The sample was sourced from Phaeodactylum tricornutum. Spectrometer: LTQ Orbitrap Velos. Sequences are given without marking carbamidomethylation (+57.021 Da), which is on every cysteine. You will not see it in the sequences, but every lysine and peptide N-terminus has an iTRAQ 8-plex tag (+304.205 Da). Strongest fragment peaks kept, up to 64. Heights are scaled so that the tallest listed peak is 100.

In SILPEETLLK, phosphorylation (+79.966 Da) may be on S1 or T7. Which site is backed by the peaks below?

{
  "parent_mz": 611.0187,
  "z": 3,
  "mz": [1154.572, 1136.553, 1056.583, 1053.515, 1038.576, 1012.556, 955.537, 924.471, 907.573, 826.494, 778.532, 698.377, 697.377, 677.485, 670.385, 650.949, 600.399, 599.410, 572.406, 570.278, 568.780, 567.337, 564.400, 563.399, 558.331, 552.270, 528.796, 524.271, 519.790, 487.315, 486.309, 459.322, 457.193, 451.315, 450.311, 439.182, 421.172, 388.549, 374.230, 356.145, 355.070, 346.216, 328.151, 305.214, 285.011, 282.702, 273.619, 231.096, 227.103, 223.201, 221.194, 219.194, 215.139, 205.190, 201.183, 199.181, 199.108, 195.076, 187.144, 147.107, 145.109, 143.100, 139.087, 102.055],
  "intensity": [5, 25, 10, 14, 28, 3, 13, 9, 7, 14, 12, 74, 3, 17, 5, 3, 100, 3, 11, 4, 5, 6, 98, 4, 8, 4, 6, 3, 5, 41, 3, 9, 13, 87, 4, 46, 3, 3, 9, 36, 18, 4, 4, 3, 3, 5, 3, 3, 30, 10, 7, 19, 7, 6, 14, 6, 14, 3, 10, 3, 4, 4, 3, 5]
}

ion(s): b3 at 698.377, y4 at 778.532 and b6 at 1053.515 | fits: S1 | does not fit: T7. site: S1 | peptide: S[Phospho]ILPEETLLK.

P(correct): 0.99
Fragment annotation: y1 at 451.315 | y2 at 564.400 | y2^2 at 282.702 | y3 at 677.485 | y4 at 778.532 | y5 at 907.573 | y7^2 at 567.337 | b3 at 698.377 | b5 at 924.471 | b6 at 1053.515 | y7-H2O^2 at 558.331 | b2-H3PO4 at 487.315 | b3-H3PO4 at 600.399 | b5-H3PO4 at 826.494 | b6-H3PO4 at 955.537 | b7-H3PO4 at 1056.583 | b7-H2O at 1136.553 | a3 at 670.385 | TL-CO internal at 187.144 | PE-CO internal at 199.108 | TL internal at 215.139 | PE internal at 227.103 | ET internal at 231.096 | PEE internal at 356.145 | PEET internal at 457.193 | PEETL internal at 570.278 | E immonium at 102.055 | whole tag at 305.214